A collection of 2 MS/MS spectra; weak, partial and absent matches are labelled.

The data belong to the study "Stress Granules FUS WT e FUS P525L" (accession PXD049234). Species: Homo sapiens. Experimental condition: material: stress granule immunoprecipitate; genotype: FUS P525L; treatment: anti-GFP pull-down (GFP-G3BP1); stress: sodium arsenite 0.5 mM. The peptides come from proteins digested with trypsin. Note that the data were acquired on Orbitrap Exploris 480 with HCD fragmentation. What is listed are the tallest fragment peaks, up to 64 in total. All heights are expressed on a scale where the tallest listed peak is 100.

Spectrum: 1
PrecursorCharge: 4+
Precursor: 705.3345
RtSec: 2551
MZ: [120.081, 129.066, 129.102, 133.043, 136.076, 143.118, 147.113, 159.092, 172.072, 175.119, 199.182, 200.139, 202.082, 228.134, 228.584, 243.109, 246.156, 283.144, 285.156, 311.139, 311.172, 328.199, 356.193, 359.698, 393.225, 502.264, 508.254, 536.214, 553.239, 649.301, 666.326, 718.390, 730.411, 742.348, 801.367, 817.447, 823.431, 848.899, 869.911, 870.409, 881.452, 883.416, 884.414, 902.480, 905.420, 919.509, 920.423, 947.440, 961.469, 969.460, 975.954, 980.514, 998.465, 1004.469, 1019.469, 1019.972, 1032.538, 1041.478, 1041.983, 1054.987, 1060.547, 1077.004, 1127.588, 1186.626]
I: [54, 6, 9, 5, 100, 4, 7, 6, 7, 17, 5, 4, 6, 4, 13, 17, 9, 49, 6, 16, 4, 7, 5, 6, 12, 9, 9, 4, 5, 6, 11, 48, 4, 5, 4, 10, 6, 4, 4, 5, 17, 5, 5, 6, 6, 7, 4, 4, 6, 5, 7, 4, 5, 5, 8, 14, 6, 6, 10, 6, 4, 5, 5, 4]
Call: no confident match

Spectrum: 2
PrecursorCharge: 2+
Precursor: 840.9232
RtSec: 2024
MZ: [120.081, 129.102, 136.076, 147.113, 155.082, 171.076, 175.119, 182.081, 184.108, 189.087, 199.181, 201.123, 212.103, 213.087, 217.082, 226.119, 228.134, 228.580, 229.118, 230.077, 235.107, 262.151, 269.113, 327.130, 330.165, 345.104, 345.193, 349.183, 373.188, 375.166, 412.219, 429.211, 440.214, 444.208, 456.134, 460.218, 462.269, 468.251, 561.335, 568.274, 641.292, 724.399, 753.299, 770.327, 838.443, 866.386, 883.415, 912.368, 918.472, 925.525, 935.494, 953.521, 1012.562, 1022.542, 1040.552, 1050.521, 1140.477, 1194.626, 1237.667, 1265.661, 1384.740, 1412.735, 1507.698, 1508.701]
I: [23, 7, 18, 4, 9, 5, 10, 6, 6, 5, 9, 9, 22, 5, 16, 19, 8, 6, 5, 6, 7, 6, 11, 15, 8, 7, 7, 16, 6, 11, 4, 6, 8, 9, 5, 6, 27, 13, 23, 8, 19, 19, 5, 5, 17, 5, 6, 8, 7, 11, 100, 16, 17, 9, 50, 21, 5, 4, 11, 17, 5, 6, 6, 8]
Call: RTFGPPPSLSPGAFSY, 90%
Elemental formula: C79H113N19O22
Peptide ends: one end was not made by the enzyme
Peaks accounted for:
imm F 120.081
imm Y 136.076
y1 182.081
internal-PGA 226.119
y2 269.113
internal-PGAF 373.188
internal-PGAFS 460.218
y6 641.292
a9 925.525
b9 953.521
a10 1012.562
b10-H2O 1022.542
b10 1040.552
b12 1194.626
a13 1237.667
b13 1265.661
a14 1384.740
b14 1412.735